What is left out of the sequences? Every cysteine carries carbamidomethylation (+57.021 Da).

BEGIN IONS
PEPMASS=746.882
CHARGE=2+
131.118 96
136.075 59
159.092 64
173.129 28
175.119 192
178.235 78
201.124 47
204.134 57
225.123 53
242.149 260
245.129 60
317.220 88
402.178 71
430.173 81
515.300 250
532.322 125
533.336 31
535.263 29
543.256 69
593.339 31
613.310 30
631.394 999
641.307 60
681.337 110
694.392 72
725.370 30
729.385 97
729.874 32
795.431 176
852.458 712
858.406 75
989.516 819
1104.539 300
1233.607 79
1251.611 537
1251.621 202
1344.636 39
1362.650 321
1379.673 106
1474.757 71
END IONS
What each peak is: {"175.12": "y1", "225.12": "b2-NH3", "242.15": "b2", "593.34": "y5", "613.31": "a5", "641.31": "b5", "681.34": "y12-H2O++", "694.39": "y6", "795.43": "y7", "852.46": "y8", "989.52": "y9", "1104.54": "y10", "1233.61": "y11-H2O", "1251.61": "y11", "1362.65": "y12-NH3", "1379.67": "y12"}
Hits:
  IQFDHGTTTLGFR: near certain, 99%
Monoisotopic mass: 1491.7470 Da
Neutral mass: 1491.749 Da
Stretches of unproven order: T9-F12

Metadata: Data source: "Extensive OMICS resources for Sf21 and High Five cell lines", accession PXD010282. Organisms in this study: Spodoptera frugiperda and Trichoplusia ni. Sample details: strain: High Five; material: cells; extract: tryptic peptides, high pH reversed-phase prefractionated; method: MaxQuant Andromeda peak list, HCD FTMS. Peptides were generated by digestion with trypsin. The software merged each recognised isotope cluster into one peak at charge 1.